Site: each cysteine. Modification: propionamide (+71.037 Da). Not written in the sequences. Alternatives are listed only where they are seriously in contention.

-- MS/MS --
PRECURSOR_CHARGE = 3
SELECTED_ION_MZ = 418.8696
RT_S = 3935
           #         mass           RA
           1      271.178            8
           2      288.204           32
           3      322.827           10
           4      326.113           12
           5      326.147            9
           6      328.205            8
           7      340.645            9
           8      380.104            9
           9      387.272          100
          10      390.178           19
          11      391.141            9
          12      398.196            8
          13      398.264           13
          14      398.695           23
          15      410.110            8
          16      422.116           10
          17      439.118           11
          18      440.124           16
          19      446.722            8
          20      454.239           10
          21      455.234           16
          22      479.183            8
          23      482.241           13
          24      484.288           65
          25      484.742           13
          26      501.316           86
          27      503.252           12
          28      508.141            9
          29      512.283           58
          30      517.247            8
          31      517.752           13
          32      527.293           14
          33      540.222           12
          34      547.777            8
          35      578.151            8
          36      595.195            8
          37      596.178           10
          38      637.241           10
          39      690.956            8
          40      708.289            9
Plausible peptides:
* FSGADISTLAADS, toss-up, 60%
Neutral mass: 1253.587 Da
Assigned peaks: no ion series assigned

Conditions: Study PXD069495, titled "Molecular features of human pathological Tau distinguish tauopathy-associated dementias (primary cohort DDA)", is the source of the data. Sample from Homo sapiens. The sample: material: cerebral cortex; clinical group: Alzheimer disease; extract: sarkosyl-insoluble fraction. Proteolysis: trypsin. Data acquired on timsTOF Pro.